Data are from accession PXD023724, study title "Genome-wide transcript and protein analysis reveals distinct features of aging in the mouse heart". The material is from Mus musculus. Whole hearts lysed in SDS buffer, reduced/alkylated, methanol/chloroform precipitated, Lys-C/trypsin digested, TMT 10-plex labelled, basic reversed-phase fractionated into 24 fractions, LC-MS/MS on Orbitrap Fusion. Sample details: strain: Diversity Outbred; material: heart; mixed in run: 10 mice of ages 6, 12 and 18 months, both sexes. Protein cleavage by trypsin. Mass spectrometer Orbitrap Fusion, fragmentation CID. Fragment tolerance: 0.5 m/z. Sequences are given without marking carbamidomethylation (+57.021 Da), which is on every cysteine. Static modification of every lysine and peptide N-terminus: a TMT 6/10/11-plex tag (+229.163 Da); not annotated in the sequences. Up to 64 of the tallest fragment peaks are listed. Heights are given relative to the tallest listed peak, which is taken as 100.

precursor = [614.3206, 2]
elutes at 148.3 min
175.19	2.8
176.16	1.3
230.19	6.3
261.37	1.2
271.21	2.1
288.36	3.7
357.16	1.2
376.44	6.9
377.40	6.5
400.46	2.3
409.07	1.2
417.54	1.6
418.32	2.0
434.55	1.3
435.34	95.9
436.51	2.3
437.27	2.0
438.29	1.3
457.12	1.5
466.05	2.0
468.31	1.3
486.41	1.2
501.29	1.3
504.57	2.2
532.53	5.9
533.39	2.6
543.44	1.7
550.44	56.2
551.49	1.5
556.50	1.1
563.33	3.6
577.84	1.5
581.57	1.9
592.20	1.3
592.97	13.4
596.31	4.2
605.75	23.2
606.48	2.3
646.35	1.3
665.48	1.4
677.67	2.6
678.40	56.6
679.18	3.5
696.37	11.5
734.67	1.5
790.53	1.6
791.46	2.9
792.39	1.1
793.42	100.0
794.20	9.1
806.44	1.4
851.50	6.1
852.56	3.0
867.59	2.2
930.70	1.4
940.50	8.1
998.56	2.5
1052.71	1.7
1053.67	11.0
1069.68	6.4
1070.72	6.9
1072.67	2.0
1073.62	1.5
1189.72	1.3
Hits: {"FWDN(+0.98)FLR": 0.99}
Modified residues: deamidation on N4
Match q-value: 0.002
From protein: NADH dehydrogenase [ubiquinone] 1 beta subcomplex subunit 6 (Ndufb6, Q3UIU2)
Protein positions: 46-52
Organism: Mus musculus
Observed mass: 1226.627 Da
Fragment ions: y1+ at 175.19; y2-NH3+ at 271.21; y2+ at 288.36; y3+ at 435.34; y3+ iso1 at 436.51; y4+ at 550.44; y4+ iso1 at 551.49; b2+ at 563.33; b3+ at 678.40; b4+ at 793.42; y6+ at 851.50; y6+ iso1 at 852.56; b5+ at 940.50; b6+ at 1053.67